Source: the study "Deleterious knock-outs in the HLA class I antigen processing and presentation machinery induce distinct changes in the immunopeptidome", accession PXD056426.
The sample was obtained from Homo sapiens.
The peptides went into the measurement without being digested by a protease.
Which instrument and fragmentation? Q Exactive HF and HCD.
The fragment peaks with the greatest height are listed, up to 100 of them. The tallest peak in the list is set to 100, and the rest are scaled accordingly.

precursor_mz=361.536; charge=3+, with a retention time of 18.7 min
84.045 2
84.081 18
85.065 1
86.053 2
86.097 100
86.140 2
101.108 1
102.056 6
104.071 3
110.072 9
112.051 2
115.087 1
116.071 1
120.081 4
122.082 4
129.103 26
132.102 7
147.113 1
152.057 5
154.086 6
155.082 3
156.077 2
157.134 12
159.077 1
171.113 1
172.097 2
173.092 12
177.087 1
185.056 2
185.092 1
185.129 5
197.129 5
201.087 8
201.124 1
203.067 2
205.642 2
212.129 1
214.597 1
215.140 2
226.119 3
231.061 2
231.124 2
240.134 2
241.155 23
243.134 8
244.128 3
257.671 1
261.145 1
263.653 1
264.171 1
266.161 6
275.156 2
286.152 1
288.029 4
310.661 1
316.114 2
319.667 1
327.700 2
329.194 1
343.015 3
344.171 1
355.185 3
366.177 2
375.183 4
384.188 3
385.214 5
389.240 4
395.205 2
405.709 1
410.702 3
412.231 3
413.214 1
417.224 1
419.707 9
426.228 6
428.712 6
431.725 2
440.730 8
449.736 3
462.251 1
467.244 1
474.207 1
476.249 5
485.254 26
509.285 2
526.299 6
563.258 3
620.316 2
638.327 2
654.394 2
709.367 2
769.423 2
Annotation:
  84.045 immonium E-H2O
  84.081 immonium K-NH3
  86.097 immonium L/I
  101.108 immonium K
  102.056 immonium E
  110.072 immonium H
  132.102 y1+
  157.134 a2+
  173.092 internal-AE-CO
  185.129 b2+
  201.087 internal-AE
  243.134 y2-H2O+
  244.128 internal-DK
  261.145 y2+
  263.653 y4++
  266.161 internal-KH
  316.114 internal-AED
  327.700 y5++
  385.214 y6++
  389.240 y3+
  395.205 internal-HKE
  440.730 y7-H2O++
  449.736 y7++
  467.244 b8-H2O++
  476.249 b8++
  485.254 y8++
  509.285 internal-DKHK
  526.299 y4+
  654.394 y5+
  769.423 y6+
Match: LAEDKHKEL
Confidence: 0.99
Runners-up: none found
PTMs: none
Chemical formula: C47H79N13O16
Calculated mass: 1081.5768 Da
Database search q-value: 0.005
Organism: Homo sapiens
Order taken from the database: none